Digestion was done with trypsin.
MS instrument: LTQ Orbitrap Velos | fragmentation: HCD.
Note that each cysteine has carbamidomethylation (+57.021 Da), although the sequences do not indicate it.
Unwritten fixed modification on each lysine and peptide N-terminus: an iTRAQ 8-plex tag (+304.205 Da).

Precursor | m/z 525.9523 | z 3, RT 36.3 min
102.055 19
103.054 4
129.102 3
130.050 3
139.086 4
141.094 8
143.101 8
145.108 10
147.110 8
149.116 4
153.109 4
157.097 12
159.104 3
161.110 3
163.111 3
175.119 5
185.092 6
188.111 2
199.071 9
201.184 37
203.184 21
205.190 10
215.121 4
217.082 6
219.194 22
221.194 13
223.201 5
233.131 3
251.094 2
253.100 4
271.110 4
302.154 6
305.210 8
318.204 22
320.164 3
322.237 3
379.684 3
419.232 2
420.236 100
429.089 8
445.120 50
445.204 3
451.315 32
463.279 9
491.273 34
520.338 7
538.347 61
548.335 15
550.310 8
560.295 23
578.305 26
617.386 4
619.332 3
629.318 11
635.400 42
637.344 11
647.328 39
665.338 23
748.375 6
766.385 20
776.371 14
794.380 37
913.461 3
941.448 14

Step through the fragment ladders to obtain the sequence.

The precursor ion at m/z 525.9523 carries charge 3+, so its neutral mass is 1574.835 Da.

y series (read from the C-terminus; start 19.018, water plus a proton):
y1 451.315: +432.297 = K(+304.21)
y2 538.347: +87.032 = S
y3 635.400: +97.053 = P
From the final y ion to the whole peptide (MH+): 940.44 = a gap (residues unknown)

b fragments, read from the N-terminus, starting with one proton (1.007):
b1 420.236: +419.229 = D with the terminal +304.21
b2 491.273: +71.037 = A
b3 578.305: +87.032 = S
b4 665.338: +87.033 = S
b5 794.380: +129.042 = E
b6 941.448: +147.068 = F
From the final b ion to the full peptide (MH+, water subtracted): 616.38 = a gap (residues unknown)

Match: DASSEFPSK, calculated mass 1574.840 Da.

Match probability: 99%
Fragment matches: b1 (420.236); y2 (538.347); y3 (635.400); b4-H2O (647.328); b5 (794.380); b2 (491.273); y1 (451.315); b3 (578.305); b3-H2O (560.295); b4 (665.338); y3 2+ (318.204); a5 (766.385); E immonium (102.055); b6 (941.448); b5-H2O (776.371); internal PS-CO (157.097); a4 (637.344); internal SE-H2O (199.071); a2 (463.279); a3 (550.310); tag ion (305.210); y2-H2O (520.338); internal SE (217.082); internal PS (185.092); y3-H2O (617.386); a6 (913.461)